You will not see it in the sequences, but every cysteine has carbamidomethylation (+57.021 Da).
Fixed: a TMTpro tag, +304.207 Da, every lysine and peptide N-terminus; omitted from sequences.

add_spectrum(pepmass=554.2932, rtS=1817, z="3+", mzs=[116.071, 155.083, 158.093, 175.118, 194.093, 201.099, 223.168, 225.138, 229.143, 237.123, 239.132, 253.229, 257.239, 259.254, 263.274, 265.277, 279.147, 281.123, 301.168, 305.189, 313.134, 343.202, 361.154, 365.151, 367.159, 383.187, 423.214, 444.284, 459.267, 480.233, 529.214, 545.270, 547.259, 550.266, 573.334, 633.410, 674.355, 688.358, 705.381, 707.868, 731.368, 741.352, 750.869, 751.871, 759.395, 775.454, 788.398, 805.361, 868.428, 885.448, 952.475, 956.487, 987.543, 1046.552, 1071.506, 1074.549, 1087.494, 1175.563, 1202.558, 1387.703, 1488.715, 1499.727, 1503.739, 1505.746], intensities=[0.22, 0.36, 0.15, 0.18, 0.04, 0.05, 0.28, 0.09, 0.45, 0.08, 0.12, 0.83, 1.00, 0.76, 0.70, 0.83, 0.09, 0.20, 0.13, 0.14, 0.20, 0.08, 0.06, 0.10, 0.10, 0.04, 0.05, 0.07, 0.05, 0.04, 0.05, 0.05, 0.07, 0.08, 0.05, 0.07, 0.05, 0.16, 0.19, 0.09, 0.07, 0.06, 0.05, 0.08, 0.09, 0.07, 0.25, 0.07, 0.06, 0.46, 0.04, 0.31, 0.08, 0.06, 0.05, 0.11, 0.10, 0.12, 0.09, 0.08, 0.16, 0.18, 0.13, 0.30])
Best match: REDAPGGSQAGGVR (prob. 0.99)
Theoretical neutral mass: 1659.8613 Da
Matched intensity: 20%
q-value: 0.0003
Source protein: Solute carrier family 12 member 2 isoform X2 (Slc12a2, A0A8C2MVG7)
Location: 40-53
Taxon: Cricetulus griseus
Ion assignments:
175.118,y1
459.267,y5
674.355,y7
731.368,y8
788.398,y9
885.448,y10
956.487,y11
1071.506,y12
705.381,b3
1074.549,b8
158.093,y1-NH3
868.428,y10-NH3
573.334,b2-NH3
688.358,b3-NH3
759.395,b4-NH3
1046.552,a8

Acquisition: The sample originates from Cricetulus griseus. Sample details: run type: fraction series; strain: CHO-K1 GS; material: cells; extract: tryptic peptides, high pH reversed-phase fraction; fraction: fraction 1. Digest: trypsin. Analysis was carried out on timsTOF Pro.